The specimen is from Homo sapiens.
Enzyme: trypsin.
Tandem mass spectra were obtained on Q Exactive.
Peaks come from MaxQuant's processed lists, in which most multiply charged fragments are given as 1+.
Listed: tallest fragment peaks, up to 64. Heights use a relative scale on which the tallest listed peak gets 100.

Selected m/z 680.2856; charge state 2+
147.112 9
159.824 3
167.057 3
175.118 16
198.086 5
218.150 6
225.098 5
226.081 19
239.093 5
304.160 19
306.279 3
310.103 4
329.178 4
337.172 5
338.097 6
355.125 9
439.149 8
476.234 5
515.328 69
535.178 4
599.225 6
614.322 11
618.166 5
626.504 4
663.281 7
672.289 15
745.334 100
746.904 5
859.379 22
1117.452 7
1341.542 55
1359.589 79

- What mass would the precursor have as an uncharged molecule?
  That works out to 1358.557 Da: (m/z − 1.00728) × 2.

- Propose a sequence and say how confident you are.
  QNEENPGDEEAK
ID confidence: very strong
Alternative assignments: none close

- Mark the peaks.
  147.112 [y1], 218.150 [y2], 476.234 [y4], 745.334 [y7], 859.379 [y8], 1117.452 [y10], 329.178 [y3-H2O], 225.098 [b2-H2O], 226.081 [b2-NH3], 355.125 [b3-NH3]

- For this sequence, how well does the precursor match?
  With a calculated m/z of 680.2866, the error comes to -1.4 ppm.

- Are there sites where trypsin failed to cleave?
  Zero missed sites.

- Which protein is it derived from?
  Transcriptional regulator ATRX (ATRX, P46100), residues 1306 to 1317.